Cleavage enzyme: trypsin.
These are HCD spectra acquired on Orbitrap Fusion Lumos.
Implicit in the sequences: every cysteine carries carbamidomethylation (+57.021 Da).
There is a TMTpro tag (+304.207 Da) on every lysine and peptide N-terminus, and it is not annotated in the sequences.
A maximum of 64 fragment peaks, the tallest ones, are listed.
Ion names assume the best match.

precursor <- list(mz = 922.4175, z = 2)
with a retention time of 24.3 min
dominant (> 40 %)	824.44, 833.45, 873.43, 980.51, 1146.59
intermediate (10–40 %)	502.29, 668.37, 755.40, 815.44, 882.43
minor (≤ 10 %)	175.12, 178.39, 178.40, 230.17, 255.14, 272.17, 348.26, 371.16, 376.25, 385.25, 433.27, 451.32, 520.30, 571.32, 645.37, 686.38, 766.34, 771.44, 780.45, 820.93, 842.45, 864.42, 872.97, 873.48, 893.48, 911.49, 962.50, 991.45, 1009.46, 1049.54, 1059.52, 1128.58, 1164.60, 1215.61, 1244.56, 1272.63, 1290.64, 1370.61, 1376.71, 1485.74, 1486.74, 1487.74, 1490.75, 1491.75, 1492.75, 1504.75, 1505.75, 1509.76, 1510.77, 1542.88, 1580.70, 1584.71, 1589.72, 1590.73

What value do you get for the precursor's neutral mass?
1842.820 Da; that is (m/z − 1.00728) times 2.

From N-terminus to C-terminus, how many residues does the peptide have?
The peptide is 14 residues long.

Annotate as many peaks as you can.
175.12 = y1 +R, 272.17 = y2 +P, 385.25 = y3 +L, 571.32 = y5 +GE, 755.40 = y7 +PS, 980.51 = y9 +PQ, 1244.56 = y11 +PS(ph), 376.25 = b1 +A, 433.27 = b2 +G, 255.14 = y2-NH3, 962.50 = y9-H2O, 1049.54 = y10-H3PO4, 1146.59 = y11-H3PO4, 1370.61 = y13-H3PO4, 502.29 = b3-H3PO4, 766.34 = b5-H3PO4, 991.45 = b7-H3PO4, 348.26 = a1, 873.43 = p-H3PO4++, 371.16 = int. PSGE

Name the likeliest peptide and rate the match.
AGS(ph)PS(ph)PQPSGELPR
Probability: 95%
Could also be: none

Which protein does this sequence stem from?
Rho GTPase-activating protein 45 (ARHGAP45, Q92619), residues 21 to 34.

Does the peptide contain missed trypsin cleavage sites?
Zero.

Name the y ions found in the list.
y1, y2, y3, y5, y7, y9 and y11.